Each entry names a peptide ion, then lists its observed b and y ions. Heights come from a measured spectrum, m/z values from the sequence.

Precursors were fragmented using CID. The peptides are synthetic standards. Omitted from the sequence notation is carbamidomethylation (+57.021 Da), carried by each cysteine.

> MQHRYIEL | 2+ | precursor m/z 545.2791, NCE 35
260.106 7 [b2] | 261.145 3 [y2] | 277.137 1 [b4++] | 358.668 4 [b5++] | 397.165 4 [b3] | 415.730 28 [y6++] | 479.732 100 [b7++] | 537.292 11 [y4] | 553.266 3 [b4] | 693.393 8 [y5] |
716.330 5 [b5] | 829.414 23 [b6] | 830.452 36 [y6] | 958.510 4 [y7]

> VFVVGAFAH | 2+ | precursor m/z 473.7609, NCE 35
156.077 4 [y1] | 227.114 3 [y2] | 247.144 54 [b2] | 301.158 6 [y6++] | 346.213 38 [b3] | 350.692 7 [y7++] | 374.182 10 [y3] | 424.227 6 [y8++] | 445.219 58 [y4] | 502.302 75 [b5] |
573.340 6 [b6] | 601.309 61 [y6] | 700.378 100 [y7] | 720.408 1 [b7] | 791.445 2 [b8] | 847.446 3 [y8]

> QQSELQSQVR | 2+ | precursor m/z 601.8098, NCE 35
175.119 8 [y1] | 257.124 8 [b2] | 274.187 21 [y2] | 309.172 4 [y5++] | 344.156 2 [b3] | 365.714 7 [y6++] | 402.246 16 [y3] | 430.235 2 [y7++] | 473.199 12 [b4] | 473.751 18 [y8++] |
489.278 100 [y4] | 537.781 14 [y9++] | 586.283 6 [b5] | 617.337 71 [y5] | 714.342 6 [b6] | 730.421 44 [y6] | 859.463 12 [y7] | 929.432 4 [b8] | 946.495 28 [y8] | 1028.501 7 [b9] |
1074.554 4 [y9]

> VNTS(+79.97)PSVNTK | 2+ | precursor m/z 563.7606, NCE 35
214.119 32 [b2] | 248.160 8 [y2] | 315.166 12 [b3] | 323.182 4 [y6++] | 362.203 54 [y3] | 457.205 42 [y8++] | 461.272 10 [y4] | 482.165 11 [b4] | 514.226 45 [y9++] | 548.304 14 [y5] |
645.357 100 [y6] | 666.249 3 [b6] | 765.318 10 [b7] | 812.355 25 [y7] | 879.361 5 [b8] | 913.403 81 [y8] | 980.408 4 [b9] | 1027.446 3 [y9]

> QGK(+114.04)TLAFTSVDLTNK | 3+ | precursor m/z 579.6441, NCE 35
261.156 5 [y2] | 345.195 100 [y6++] | 357.201 2 [b6++] | 362.203 6 [y3] | 388.711 3 [y7++] | 428.225 2 [b3] | 430.735 8 [b7++] | 439.235 10 [y8++] | 475.287 6 [y4] | 481.259 10 [b8++] |
512.769 14 [y9++] | 524.775 7 [b9++] | 529.273 2 [b4] | 548.288 6 [y10++] | 574.309 1 [b10++] | 590.314 21 [y5] | 604.830 1 [y11++] | 631.822 8 [b11++] | 642.357 2 [b5] | 688.364 3 [b12++] |
689.383 19 [y6] | 713.394 6 [b6] | 738.888 4 [b13++] | 776.415 23 [y7] | 795.910 2 [b14++] | 804.933 3 [y14++] | 860.462 4 [b7] | 877.463 10 [y8] | 1024.531 2 [y9]